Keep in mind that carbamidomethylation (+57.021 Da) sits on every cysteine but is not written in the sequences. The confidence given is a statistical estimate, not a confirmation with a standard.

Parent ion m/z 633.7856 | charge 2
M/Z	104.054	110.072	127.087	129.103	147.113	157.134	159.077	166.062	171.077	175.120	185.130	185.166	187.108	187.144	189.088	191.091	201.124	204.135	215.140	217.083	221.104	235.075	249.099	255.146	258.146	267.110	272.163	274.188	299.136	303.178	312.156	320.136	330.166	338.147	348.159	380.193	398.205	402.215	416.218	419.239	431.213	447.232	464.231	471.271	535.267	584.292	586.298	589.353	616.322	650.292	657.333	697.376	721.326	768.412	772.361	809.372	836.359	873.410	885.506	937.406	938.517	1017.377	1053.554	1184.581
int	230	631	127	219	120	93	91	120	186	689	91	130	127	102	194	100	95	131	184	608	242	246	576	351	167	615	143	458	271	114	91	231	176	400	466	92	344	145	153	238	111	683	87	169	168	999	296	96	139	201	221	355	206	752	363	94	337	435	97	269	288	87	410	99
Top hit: TDLTDADAAAM[Oxidation]R - 0.99
Elemental formula: C49H83N15O22S; Precursor mass error: +0.7 ppm; Explained intensity: 29%; Cleavages seen: 8 of 11; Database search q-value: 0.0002; Source protein: DUF3140 domain-containing protein (SRIMR7_38495, A0ABY3ZE10); Location: 61-72; Protein's organism: Streptomyces rimosus; Precursor neutral mass: 1265.557 Da
Peak labels:
* 175.120 = y1
* 217.083 = b2
* 873.410 = y9-CH4SO
* 772.361 = y8-CH4SO
* 836.359 = y8
* 586.298 = y6-CH4SO
* 937.406 = y9
* 104.054 = immonium M
* 657.333 = y7-CH4SO
* 721.326 = y7
* 650.292 = y6
* 189.088 = a2
* 330.166 = b3
* 471.271 = y5-CH4SO
* 535.267 = y5
* 431.213 = b4
* 312.156 = b3-H2O
* 464.231 = y4

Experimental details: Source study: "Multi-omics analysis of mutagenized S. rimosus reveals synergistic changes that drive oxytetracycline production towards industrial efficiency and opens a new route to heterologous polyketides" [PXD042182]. The sample was obtained from Streptomyces rimosus subsp. rimosus. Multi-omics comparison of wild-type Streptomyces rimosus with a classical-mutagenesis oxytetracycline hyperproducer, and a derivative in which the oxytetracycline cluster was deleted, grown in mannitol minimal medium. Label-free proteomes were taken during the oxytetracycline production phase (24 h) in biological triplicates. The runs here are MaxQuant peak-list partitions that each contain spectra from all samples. Sample details: material: cells. Cleaved with trypsin. The peptides were measured on Q Exactive HF. Processing: isotope clusters collapsed and converted to charge 1; other peaks left as measured.